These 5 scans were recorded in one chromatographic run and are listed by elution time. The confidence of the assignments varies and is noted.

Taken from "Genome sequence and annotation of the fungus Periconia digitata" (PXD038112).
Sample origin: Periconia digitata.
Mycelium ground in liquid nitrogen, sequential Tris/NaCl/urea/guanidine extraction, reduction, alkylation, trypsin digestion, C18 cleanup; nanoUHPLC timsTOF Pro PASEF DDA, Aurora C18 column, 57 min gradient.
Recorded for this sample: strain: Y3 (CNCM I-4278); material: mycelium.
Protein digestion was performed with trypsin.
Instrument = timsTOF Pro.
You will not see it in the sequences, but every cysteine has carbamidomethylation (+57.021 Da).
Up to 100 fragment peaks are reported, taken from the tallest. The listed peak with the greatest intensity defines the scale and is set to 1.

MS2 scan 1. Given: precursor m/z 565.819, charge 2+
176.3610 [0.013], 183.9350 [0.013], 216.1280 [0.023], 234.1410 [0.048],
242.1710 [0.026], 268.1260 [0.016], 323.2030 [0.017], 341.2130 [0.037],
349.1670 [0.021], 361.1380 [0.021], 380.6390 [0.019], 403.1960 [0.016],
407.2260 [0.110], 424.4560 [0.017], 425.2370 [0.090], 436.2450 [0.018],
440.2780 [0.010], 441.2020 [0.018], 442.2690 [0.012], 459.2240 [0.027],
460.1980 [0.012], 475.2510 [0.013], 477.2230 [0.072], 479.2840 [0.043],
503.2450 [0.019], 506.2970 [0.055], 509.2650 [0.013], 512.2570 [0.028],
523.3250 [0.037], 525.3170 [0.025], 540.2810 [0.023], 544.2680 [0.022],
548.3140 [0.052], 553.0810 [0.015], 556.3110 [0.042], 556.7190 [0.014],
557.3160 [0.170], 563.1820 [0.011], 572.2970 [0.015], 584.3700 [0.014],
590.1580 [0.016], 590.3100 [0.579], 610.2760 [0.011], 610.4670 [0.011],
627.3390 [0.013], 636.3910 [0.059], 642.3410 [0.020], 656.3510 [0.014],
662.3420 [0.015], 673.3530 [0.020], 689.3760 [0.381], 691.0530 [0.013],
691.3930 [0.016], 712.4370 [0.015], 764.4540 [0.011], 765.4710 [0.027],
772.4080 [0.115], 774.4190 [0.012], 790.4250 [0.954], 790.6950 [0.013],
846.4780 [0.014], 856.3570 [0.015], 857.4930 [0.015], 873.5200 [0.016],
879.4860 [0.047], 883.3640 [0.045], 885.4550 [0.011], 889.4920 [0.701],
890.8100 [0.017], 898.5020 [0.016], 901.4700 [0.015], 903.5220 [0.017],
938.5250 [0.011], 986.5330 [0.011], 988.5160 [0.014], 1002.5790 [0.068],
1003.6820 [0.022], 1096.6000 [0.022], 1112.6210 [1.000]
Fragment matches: 234.1410 = y2 +SK, 349.1670 = y3 +D, 477.2230 = y4 +Q, 590.3100 = y5 +L, 689.3760 = y6 +V, 790.4250 = y7 +T, 889.4920 = y8 +V, 1002.5790 = y9 +L, 341.2130 = b3 +QLV, 442.2690 = b4 +T, 459.2240 = y4-H2O, 460.1980 = y4-NH3, 572.2970 = y5-H2O, 772.4080 = y7-H2O, 436.2450 = y8-H2O(2+), 323.2030 = b3-H2O, 425.2370 = b4-NH3, 523.3250 = b5-H2O, 636.3910 = b6-H2O, 764.4540 = b7-H2O, 879.4860 = b8-H2O, 557.3160 = precursor-NH3(2+)
Likeliest peptide: QLVTVLQDSK
P(correct): 0.99
Mods: none; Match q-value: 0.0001; Species: Periconia digitata; Precursor neutral mass: 1129.623 Da

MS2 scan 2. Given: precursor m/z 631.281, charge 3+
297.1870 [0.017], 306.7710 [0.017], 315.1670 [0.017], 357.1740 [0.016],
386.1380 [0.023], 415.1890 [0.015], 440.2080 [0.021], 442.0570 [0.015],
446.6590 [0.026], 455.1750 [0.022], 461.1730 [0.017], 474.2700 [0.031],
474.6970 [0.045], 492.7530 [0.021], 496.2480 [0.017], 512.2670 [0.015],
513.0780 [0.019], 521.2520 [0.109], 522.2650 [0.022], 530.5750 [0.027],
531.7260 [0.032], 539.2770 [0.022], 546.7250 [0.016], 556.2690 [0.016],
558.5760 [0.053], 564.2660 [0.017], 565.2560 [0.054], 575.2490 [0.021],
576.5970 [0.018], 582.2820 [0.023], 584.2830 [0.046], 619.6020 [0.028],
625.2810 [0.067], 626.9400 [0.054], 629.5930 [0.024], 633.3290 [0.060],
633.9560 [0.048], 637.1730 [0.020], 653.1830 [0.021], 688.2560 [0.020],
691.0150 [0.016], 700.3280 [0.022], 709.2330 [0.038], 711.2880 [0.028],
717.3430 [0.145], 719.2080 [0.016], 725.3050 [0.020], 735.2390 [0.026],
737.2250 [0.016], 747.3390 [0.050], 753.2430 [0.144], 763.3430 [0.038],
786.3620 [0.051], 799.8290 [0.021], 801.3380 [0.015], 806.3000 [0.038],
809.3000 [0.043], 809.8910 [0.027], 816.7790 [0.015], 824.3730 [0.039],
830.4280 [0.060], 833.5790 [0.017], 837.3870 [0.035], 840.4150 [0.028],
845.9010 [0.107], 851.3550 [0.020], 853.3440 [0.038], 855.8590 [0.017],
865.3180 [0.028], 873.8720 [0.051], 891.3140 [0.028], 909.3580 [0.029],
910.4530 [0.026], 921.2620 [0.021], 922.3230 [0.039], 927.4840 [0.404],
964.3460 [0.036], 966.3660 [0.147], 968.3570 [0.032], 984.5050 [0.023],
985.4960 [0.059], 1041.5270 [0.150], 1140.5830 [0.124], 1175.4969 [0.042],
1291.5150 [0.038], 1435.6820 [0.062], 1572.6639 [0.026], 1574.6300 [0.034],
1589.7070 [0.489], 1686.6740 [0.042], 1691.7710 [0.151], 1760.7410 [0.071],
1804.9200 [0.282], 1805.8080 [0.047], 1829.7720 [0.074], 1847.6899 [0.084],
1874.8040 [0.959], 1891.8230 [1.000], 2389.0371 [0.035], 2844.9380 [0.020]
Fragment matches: 474.2700 = y4, 717.3430 = y6 +DQ, 830.4280 = y7 +L, 927.4840 = y8 +P, 984.5050 = y9 +G, 492.7530 = y9(2+), 1041.5270 = y10 +G, 1140.5830 = y11 +V, 1589.7070 = y15, 530.5750 = y15(3+), 653.1830 = b6, 1175.4969 = b12, 700.3280 = y6-NH3, 910.4530 = y8-NH3, 512.2670 = y10-H2O(2+), 1572.6639 = y15-NH3, 786.3620 = y15-H2O(2+), 837.3870 = y16-NH3(2+), 891.3140 = b9-NH3, 625.2810 = precursor-H2O(3+), 1891.8230 = precursor, 357.1740 = internal-LDQ, 582.2820 = internal-PLDQQ
Likeliest peptide: SNTPEAVVGGPLDQQAQK with an iron(III) ion in place of three protons (+52.911 Da) (unlocalised)
P(correct): 0.90
Species: Periconia digitata; Precursor neutral mass: 1890.821 Da

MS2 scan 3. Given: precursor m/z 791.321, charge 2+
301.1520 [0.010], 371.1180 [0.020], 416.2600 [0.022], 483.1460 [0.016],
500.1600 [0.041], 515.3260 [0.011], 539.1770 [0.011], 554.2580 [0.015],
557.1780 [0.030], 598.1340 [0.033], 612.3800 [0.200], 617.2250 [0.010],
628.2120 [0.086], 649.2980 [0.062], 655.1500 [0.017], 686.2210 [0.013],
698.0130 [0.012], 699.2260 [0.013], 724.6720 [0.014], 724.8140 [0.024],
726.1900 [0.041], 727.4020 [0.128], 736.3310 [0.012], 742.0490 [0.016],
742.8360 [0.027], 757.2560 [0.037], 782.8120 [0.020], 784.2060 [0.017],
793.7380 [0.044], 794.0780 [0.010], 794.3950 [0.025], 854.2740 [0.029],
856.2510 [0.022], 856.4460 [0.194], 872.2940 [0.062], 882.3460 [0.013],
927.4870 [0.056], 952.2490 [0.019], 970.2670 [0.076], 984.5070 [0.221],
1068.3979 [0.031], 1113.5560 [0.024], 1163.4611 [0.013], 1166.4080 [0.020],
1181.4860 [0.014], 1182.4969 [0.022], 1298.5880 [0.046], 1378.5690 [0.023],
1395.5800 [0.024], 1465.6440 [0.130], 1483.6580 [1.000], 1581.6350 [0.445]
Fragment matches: 416.2600 = y3 +LQR, 515.3260 = y4 +V, 612.3800 = y5 +P, 727.4020 = y6 +D, 856.4460 = y7 +E, 927.4870 = y8 +A, 984.5070 = y9 +G, 1113.5560 = y10 +E, 1395.5800 = y12 +S[Phospho]D, 598.1340 = b5, 655.1500 = b6 +G, 726.1900 = b7 +A, 970.2670 = b9 +ED, 1166.4080 = b11 +PV, 1378.5690 = y12-NH3, 649.2980 = y12-H3PO4(2+), 724.8140 = y13-H2O(2+), 371.1180 = b4-H3PO4, 500.1600 = b5-H3PO4, 557.1780 = b6-H3PO4, 628.2120 = b7-H3PO4, 757.2560 = b8-H3PO4, 872.2940 = b9-H3PO4, 952.2490 = b9-H2O, 1068.3979 = b11-H3PO4, 1181.4860 = b12-H3PO4, 782.8120 = precursor-NH3(2+), 1581.6350 = precursor
Likeliest peptide: DAS[Phospho]DEGAEDPVLQR
P(correct): 0.95
Mods: phosphorylation on S3; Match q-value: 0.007; Species: Periconia digitata; Precursor neutral mass: 1580.627 Da

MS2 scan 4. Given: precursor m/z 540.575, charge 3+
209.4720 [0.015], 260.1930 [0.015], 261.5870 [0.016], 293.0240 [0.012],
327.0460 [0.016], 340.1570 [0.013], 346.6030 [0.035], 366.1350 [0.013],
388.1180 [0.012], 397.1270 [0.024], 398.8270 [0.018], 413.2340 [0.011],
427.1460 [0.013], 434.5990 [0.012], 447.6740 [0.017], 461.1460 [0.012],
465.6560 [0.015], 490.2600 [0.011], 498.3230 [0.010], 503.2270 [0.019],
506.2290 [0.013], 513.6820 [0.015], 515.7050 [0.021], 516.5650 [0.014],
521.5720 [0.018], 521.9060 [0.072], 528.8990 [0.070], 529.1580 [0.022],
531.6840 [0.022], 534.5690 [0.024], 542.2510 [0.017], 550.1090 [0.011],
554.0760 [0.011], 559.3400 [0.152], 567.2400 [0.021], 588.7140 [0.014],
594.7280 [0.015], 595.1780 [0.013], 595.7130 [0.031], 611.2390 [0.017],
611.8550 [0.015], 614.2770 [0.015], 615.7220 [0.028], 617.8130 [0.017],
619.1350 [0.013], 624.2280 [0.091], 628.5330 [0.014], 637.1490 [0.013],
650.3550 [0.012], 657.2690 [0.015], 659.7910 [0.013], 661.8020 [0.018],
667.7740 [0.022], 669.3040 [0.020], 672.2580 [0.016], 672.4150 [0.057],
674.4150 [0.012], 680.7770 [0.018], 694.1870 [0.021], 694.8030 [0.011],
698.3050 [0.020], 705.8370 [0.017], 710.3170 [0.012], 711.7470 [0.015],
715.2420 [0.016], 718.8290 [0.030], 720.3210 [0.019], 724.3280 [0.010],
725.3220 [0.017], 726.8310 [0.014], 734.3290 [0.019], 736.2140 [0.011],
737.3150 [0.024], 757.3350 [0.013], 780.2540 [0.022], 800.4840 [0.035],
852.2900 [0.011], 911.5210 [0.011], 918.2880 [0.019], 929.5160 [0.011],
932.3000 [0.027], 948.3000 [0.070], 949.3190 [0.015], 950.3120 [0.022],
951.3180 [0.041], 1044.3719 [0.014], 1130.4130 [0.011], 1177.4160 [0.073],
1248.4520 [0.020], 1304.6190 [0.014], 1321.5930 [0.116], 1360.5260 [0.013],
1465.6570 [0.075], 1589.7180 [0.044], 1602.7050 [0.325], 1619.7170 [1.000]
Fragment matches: 260.1930 = y2 +IK, 559.3400 = y5 +DAI, 800.4840 = y7 +QL, 1321.5930 = y12, 1465.6570 = y14 +GS, 521.5720 = y15(3+) +P, 948.3000 = b10, 1360.5260 = b14, 724.3280 = y14-H2O(2+), 506.2290 = b7-H2O, 534.5690 = precursor-H2O(3+), 1619.7170 = precursor
Likeliest peptide: GPGSPGANEQLDAIIK and an iron(III) ion in place of three protons (+52.911 Da), position not fixed by the fragments
P(correct): 0.40
Precursor neutral mass: 1618.703 Da

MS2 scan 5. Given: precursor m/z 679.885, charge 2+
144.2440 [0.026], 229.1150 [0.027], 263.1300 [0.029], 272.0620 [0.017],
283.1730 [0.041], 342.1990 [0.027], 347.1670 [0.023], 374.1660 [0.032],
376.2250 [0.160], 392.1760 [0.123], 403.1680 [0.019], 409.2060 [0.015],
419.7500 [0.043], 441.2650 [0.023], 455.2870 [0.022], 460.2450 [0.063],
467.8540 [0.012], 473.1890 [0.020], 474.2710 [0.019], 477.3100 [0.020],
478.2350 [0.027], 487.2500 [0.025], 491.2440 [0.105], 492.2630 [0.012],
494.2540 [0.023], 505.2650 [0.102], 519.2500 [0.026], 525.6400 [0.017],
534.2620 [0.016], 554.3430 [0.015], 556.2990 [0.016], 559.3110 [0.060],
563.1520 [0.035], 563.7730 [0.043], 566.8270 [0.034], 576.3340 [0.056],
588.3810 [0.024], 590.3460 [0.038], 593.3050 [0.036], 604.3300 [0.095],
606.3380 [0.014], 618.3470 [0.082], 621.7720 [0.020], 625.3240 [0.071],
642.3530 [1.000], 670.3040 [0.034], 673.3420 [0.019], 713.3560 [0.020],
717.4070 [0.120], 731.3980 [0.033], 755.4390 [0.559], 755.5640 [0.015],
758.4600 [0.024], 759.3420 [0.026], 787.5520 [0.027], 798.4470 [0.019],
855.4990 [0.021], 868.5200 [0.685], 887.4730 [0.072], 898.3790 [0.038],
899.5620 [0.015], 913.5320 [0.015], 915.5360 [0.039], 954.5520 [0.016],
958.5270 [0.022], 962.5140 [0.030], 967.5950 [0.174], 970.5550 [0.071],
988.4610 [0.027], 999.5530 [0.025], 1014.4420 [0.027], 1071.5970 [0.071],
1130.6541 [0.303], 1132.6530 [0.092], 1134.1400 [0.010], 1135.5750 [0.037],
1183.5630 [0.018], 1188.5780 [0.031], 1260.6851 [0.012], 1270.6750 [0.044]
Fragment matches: 474.2710 = y4, 642.3530 = y6 +PA, 755.4390 = y7 +L, 868.5200 = y8 +L, 967.5950 = y9 +V, 1130.6541 = y10 +Y, 229.1150 = b2 +VE, 392.1760 = b3 +Y, 491.2440 = b4 +V, 604.3300 = b5 +L, 717.4070 = b6 +L, 625.3240 = y6-NH3, 374.1660 = b3-H2O, 576.3340 = a5, 505.2650 = internal-EYVL
Likeliest peptide: VEYVLLPAGELR
P(correct): 0.99
Mods: none; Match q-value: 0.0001; Species: Periconia digitata; Precursor neutral mass: 1357.755 Da